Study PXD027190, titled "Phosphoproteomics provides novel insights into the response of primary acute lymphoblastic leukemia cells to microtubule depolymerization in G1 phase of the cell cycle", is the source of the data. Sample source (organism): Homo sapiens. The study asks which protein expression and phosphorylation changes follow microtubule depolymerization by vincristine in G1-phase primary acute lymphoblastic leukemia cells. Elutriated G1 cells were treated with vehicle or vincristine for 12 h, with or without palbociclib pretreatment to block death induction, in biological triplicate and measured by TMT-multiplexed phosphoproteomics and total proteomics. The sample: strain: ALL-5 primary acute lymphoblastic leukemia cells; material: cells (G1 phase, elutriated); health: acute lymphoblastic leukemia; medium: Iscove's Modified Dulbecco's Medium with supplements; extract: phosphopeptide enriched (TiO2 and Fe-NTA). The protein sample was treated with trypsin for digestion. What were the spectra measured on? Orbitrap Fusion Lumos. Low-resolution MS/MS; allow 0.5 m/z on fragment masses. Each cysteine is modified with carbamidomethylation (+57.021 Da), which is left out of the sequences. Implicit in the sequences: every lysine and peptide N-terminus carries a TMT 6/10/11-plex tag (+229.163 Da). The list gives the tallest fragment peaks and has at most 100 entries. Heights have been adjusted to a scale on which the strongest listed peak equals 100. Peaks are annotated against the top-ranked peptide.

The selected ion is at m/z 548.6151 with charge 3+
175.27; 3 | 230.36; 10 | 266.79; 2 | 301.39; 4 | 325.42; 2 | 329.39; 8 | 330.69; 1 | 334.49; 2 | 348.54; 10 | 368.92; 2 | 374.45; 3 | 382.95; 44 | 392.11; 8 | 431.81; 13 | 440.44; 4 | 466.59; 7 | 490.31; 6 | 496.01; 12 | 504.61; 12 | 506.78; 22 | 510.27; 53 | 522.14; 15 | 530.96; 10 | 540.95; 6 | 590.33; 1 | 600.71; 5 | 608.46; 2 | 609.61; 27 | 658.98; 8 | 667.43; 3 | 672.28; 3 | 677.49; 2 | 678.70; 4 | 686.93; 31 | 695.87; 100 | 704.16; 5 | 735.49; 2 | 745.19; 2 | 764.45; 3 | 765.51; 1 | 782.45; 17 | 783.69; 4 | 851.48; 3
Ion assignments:
175.27 y1 +R
695.87 y3 +YK
348.54 y3²⁺
782.45 y4 +S
392.11 y4²⁺
329.39 b1 +V
374.45 b4²⁺ +HS[Phospho]N
431.81 b5²⁺ +D
440.44 y5-H2O²⁺
540.95 y7-H3PO4²⁺
609.61 y8-H3PO4²⁺
382.95 b5-H3PO4²⁺
851.48 b6-H3PO4
301.39 a1
Suggested sequence: VHS[Phospho]NDSYKR
ID confidence: 60%
Alternative assignments: VHSNDS[Phospho]YKR 35%
The site of the modification is ambiguous.
Source protein: WD repeat-containing protein 89 (WDR89, Q96FK6)
Location: 375-383
Taxon: Homo sapiens
Measured neutral mass: 1642.823 Da